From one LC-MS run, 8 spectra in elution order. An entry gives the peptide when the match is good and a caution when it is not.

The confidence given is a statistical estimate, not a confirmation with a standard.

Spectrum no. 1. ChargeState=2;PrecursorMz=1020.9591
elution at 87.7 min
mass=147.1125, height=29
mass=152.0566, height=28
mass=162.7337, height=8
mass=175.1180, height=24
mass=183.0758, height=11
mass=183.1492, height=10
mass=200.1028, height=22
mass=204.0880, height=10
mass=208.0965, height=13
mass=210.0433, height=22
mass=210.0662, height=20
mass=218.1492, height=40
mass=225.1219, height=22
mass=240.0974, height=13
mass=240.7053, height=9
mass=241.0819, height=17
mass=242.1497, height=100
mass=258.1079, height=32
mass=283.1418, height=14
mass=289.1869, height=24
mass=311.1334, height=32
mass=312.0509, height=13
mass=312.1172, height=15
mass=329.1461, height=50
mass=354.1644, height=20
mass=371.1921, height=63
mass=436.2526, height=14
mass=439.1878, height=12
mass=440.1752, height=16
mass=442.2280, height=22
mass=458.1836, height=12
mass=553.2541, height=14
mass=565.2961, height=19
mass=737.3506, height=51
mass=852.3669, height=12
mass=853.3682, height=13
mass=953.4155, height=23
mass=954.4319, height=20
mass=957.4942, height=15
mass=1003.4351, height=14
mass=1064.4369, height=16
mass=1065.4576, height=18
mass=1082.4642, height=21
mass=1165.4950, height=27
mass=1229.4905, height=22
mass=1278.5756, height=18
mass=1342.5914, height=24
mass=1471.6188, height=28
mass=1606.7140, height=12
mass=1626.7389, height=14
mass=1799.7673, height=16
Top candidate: LQEAQELM[Oxidation]ETDGDEFAAK, 99%
Precursor mass error: +2.1 ppm; Explained intensity: 72%; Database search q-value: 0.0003; Measured neutral mass: 2039.904 Da
Fragment ions: 147.11 = y1, 200.10 = int(AQ), 218.15 = y2, 225.12 = b2-NH3, 240.10 = int(QE-H2O), 242.15 = b2, 258.11 = int(QE), 289.19 = y3, 311.13 = int(QEA-H2O), 329.15 = int(QEA), 354.16 = b3-NH3, 371.19 = b3, 436.25 = y4, 442.23 = b4, 458.18 = int(EAQE), 553.25 = b5-NH3, 565.30 = y5, 737.35 = y7, 852.37 = y8, 853.37 = y8 M+1, 953.42 = y9, 1064.44 = y10-H2O, 1082.46 = y10, 1165.50 = y11-CH4SO, 1229.49 = y11, 1278.58 = y12-CH4SO, 1342.59 = y12, 1471.62 = y13, 1606.71 = y15-CH4SO, 1799.77 = y16

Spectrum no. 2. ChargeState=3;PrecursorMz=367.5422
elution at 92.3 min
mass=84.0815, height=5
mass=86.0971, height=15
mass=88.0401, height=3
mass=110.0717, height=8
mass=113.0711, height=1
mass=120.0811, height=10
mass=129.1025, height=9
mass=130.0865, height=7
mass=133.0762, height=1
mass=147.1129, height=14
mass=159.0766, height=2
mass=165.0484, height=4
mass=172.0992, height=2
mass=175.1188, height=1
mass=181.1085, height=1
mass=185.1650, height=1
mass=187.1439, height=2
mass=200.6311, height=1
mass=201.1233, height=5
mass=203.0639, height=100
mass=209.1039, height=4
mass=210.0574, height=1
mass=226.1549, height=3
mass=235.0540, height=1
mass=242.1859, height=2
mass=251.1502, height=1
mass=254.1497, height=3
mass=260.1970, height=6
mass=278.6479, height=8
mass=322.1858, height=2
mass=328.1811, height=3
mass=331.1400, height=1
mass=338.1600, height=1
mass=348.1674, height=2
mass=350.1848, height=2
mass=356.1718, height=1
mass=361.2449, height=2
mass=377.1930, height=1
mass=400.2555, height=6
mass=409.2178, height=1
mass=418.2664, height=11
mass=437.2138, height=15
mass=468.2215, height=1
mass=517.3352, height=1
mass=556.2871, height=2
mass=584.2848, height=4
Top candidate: DIHAFVGTLK, 99%
Precursor mass error: +2.0 ppm; Explained intensity: 47%; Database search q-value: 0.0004; Measured neutral mass: 1099.605 Da
Fragment ions: 84.08 = K-NH3 immonium, 86.10 = L/I immonium, 88.04 = a1, 110.07 = H immonium, 120.08 = F immonium, 129.10 = y1-H2O, 130.09 = y1-NH3, 147.11 = y1, 200.63 = y4-H2O 2+, 201.12 = a2, 242.19 = y2-H2O, 260.20 = y2, 322.19 = int(IHA), 348.17 = b3-H2O, 356.17 = int(HAF), 361.24 = y3, 400.26 = y4-H2O, 409.22 = a4, 418.27 = y4, 437.21 = b4, 517.34 = y5, 556.29 = a5, 584.28 = b5

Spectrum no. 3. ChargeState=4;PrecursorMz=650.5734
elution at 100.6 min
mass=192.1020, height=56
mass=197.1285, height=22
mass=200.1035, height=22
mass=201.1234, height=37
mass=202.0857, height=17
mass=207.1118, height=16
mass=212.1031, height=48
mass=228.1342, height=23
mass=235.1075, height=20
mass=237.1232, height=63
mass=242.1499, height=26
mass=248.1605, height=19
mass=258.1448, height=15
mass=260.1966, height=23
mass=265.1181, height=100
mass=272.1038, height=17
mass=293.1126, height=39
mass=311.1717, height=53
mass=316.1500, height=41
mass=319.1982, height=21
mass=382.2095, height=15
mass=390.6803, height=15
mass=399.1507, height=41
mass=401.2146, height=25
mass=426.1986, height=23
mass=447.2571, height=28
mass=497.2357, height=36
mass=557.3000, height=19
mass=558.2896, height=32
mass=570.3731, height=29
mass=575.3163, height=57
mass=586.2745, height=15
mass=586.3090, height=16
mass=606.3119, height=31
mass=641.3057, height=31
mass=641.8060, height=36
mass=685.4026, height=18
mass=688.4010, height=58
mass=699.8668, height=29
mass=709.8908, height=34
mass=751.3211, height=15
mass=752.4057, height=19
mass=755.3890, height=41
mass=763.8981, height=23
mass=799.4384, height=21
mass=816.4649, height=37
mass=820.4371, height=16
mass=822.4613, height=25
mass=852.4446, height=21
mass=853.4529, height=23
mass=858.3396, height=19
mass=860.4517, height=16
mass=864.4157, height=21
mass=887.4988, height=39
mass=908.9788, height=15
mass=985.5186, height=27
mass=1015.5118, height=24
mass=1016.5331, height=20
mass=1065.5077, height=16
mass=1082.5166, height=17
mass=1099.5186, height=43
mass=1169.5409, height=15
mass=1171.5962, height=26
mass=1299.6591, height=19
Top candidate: YEPVNDNQLQVQWYHDGRPLK, 99%
Precursor mass error: +1.1 ppm; Explained intensity: 28%; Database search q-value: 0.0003; Measured neutral mass: 2598.264 Da
Fragment ions: 260.20 = y2, 265.12 = a2, 293.11 = b2, 311.17 = int(PVN), 426.20 = int(PVND), 570.37 = y5, 586.31 = y9 2+, 685.40 = y6, 699.87 = y11 2+, 755.39 = y12-NH3 2+, 763.90 = y12 2+, 820.44 = y13 2+, 822.46 = y7, 985.52 = y8, 1171.60 = y9, 1299.66 = y10

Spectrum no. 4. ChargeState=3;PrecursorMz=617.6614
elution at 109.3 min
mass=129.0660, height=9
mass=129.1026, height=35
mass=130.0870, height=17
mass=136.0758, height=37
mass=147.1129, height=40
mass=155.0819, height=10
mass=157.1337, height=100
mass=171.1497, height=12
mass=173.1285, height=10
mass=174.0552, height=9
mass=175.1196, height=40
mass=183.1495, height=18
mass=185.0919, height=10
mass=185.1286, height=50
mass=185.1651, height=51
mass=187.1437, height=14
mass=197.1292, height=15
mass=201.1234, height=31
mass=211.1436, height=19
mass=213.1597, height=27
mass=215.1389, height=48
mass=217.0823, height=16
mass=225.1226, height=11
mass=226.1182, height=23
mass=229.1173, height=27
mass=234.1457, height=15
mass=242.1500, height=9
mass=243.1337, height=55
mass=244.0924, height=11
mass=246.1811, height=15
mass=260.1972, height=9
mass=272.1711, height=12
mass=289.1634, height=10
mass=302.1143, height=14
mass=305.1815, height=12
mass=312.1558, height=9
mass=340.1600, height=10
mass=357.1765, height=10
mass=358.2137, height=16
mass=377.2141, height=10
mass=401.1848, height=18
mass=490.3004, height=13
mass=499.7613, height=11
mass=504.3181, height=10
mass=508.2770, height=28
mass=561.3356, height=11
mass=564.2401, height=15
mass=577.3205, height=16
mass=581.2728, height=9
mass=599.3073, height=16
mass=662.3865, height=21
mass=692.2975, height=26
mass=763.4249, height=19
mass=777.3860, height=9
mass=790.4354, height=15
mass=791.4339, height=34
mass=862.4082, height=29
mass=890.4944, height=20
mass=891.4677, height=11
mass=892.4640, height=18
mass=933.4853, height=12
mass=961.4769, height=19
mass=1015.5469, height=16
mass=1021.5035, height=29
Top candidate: RYEDQIGVVETAITTR, 99%
Precursor mass error: +4.8 ppm; Explained intensity: 23%; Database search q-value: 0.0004; Measured neutral mass: 1849.962 Da
Fragment ions: 136.08 = Y immonium, 175.12 = y1, 272.17 = y5-H2O 2+, 357.18 = int(DQI), 377.21 = y3, 490.30 = y4, 561.34 = y5, 564.24 = b4, 662.39 = y6, 692.30 = b5, 791.43 = y7, 862.41 = b7, 890.49 = y8, 933.49 = a8, 961.48 = b8

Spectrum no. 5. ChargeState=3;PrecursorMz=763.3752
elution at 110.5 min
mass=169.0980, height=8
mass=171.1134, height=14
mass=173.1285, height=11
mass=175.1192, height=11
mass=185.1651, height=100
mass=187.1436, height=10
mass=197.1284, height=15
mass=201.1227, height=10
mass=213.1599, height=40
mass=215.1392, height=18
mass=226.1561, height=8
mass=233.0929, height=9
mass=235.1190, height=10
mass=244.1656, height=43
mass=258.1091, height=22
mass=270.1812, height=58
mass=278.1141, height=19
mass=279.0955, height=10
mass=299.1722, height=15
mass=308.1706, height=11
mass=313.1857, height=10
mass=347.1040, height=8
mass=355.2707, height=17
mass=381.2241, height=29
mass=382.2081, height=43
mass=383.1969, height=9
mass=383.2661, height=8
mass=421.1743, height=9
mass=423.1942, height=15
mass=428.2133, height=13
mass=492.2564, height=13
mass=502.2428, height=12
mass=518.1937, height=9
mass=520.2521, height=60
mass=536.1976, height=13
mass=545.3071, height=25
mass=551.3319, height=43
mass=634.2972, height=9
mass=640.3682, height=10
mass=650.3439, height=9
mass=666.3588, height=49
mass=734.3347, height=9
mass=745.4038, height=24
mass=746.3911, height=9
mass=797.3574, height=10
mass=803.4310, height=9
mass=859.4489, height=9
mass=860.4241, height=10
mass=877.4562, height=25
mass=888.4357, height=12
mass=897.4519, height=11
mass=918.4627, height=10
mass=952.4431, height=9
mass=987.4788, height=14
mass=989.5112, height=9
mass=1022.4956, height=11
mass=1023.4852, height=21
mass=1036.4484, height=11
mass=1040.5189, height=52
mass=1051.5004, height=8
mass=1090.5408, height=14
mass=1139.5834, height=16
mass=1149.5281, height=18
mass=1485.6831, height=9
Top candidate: VIGIQEYDC[Carbamidomethyl]AVYNPDGIHPK, 99%
Precursor mass error: +4.1 ppm; Explained intensity: 73%; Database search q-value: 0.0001; Measured neutral mass: 2287.104 Da
Fragment ions: 171.11 = int(IG), 185.17 = a2, 213.16 = b2, 226.16 = y2-H2O, 235.12 = int(HP), 244.17 = y2, 258.11 = int(QE), 270.18 = b3, 278.11 = int(YN), 299.17 = int(GIQ), 308.17 = int(GIH), 347.10 = int(DC[Carbamidomethyl]A), 355.27 = a4, 381.22 = y3, 382.21 = y7 2+, 383.27 = b4, 421.17 = int(QEY), 428.21 = int(GIQE), 520.25 = int(PDGIH), 536.20 = int(QEYD), 551.33 = y5, 640.37 = b6, 666.36 = y6, 734.33 = y13-H2O 2+, 745.40 = y7-H2O, 746.39 = y7-NH3, 803.43 = b7, 859.45 = y8-H2O, 860.42 = y8-NH3, 877.46 = y8, 918.46 = b8, 1023.49 = y9-NH3, 1040.52 = y9, 1139.58 = y10, 1149.53 = b10, 1485.68 = y13

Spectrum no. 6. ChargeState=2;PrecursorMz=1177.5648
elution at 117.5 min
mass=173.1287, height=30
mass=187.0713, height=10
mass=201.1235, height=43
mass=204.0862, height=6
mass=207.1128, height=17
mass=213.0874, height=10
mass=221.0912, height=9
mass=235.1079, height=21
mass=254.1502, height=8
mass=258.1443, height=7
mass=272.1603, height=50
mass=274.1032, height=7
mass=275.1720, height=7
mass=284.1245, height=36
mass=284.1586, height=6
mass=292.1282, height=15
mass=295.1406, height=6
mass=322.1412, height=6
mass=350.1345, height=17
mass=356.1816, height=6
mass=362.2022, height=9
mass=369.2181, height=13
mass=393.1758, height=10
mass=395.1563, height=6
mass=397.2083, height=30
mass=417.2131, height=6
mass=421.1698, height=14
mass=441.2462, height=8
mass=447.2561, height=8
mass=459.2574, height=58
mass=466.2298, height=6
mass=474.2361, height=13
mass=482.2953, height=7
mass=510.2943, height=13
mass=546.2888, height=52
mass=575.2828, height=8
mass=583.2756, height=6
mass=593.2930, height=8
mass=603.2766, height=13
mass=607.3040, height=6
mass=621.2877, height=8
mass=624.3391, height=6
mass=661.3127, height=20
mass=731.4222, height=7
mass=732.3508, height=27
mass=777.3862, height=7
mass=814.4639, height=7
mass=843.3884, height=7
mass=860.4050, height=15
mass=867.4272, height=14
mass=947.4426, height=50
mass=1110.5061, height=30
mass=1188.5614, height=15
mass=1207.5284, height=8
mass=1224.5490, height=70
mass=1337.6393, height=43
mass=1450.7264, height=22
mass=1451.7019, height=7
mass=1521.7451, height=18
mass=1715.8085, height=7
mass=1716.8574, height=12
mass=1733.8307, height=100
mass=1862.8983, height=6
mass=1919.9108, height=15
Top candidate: SIAYGEPDALINYSQADSPSQK, 99%
Precursor mass error: +3.3 ppm; Explained intensity: 86%; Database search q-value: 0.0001; Measured neutral mass: 2353.115 Da
Fragment ions: 173.13 = a2, 187.07 = int(GE), 201.12 = b2, 207.11 = int(AY-CO), 213.09 = int(PD), 221.09 = int(YG), 235.11 = int(AY), 254.15 = b3-H2O, 258.14 = y2-NH3, 272.16 = b3, 274.10 = int(ADS), 275.17 = y2, 284.12 = int(GEP), 292.13 = int(AYG), 350.13 = int(YGE), 362.20 = y3, 397.21 = int(PDAL), 417.21 = b4-H2O, 421.17 = int(AYGE), 441.25 = y4-H2O, 459.26 = y4, 474.24 = b5-H2O, 510.29 = int(PDALI), 546.29 = y5, 593.29 = a6, 603.28 = b6-H2O, 621.29 = b6, 624.34 = int(PDALIN), 661.31 = y6, 732.35 = y7, 843.39 = y8-NH3, 860.41 = y8, 867.43 = y16 2+, 947.44 = y9, 1110.51 = y10, 1207.53 = y11-NH3, 1224.55 = y11, 1337.64 = y12, 1450.73 = y13, 1521.75 = y14, 1715.81 = y16-H2O, 1733.83 = y16, 1862.90 = y17, 1919.91 = y18

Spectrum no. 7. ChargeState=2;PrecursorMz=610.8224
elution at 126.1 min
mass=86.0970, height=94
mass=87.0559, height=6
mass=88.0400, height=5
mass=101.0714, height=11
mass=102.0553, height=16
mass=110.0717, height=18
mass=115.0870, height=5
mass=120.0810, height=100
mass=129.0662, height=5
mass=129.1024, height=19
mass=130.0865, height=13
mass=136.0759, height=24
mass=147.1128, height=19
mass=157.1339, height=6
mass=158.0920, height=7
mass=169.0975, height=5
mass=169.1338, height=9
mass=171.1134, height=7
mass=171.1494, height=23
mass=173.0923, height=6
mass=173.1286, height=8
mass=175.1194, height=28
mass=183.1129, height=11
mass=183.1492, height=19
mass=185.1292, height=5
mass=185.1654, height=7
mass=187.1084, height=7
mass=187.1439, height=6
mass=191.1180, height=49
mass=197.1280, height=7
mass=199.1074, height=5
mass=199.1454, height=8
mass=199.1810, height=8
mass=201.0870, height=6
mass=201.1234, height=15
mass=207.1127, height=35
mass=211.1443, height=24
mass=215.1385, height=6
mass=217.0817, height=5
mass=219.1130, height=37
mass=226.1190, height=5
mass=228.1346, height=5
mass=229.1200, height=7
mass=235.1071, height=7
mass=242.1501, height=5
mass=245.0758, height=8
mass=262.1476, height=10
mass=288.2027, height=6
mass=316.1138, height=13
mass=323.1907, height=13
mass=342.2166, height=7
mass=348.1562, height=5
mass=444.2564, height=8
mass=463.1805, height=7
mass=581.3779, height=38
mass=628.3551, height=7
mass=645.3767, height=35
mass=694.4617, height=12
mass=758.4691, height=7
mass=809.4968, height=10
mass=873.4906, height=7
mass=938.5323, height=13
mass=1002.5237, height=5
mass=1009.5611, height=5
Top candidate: FAEDLPLM[Oxidation]LR, 99%
Precursor mass error: +2.6 ppm; Explained intensity: 63%; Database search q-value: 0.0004; Measured neutral mass: 1219.630 Da
Fragment ions: 86.10 = L/I immonium, 88.04 = D immonium, 102.06 = E immonium, 120.08 = F immonium, 158.09 = y1-NH3, 173.09 = int(AE-CO), 175.12 = y1, 183.15 = int(LP-CO), 191.12 = a2, 201.09 = int(AE), 201.12 = int(DL-CO), 211.14 = int(LP), 217.08 = int(ED-CO), 219.11 = b2, 229.12 = int(DL), 245.08 = int(ED), 288.20 = y2, 316.11 = int(AED), 323.19 = y5 2+, 348.16 = b3, 463.18 = b4, 581.38 = y5-CH4SO, 628.36 = y5-NH3, 645.38 = y5, 694.46 = y6-CH4SO, 758.47 = y6, 873.49 = y7, 938.53 = y8-CH4SO, 1002.52 = y8

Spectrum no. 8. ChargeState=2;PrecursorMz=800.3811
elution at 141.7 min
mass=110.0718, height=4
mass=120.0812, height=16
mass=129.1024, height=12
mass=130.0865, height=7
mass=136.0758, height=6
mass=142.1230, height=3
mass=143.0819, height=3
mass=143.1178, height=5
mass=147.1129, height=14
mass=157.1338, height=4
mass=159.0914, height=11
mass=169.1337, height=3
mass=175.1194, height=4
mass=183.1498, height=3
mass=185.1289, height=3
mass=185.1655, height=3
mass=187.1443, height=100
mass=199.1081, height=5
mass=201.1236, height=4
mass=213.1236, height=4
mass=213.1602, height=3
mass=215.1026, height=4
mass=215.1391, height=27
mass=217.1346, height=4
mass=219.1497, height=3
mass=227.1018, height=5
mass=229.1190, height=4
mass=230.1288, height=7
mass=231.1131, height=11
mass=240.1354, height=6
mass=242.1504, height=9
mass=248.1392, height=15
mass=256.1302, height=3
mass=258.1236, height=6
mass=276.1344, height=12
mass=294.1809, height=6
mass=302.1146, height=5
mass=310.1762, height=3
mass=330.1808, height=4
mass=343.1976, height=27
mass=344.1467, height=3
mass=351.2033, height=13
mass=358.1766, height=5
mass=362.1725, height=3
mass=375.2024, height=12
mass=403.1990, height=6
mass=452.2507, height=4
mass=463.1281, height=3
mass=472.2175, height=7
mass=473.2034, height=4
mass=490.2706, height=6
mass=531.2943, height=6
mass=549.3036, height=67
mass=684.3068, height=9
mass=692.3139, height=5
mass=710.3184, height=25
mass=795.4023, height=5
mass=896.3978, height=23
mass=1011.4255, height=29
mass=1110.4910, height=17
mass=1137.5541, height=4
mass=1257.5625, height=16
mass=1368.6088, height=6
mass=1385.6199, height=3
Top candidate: SMPFDNLLEQYSR, 60%; or VSRDAKYSDHMYK, 5%; or something unlisted, 35%
The evidence is split between these peptides.
Measured neutral mass: 1598.748 Da
Fragment ions, taking the likeliest candidate: 120.08 = F immonium, 136.08 = Y immonium, 175.12 = y1, 795.40 = y6, 1137.55 = y9
Apparently also in the isolation window: TIQFVDWC[Carbamidomethyl]PTGFK, charge 2, m/z 799.89; its peaks: 147.11 = y1, 215.14 = b2, 294.18 = y2, 343.20 = b3, 351.20 = y3, 452.25 = y4, 549.30 = y5

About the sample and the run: Species in the dataset: Caenorhabditis elegans and Homo sapiens. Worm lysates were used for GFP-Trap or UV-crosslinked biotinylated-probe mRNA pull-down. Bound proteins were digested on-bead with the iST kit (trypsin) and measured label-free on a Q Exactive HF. Proteolysis: trypsin. Spectra were recorded on Q Exactive HF using HCD fragmentation.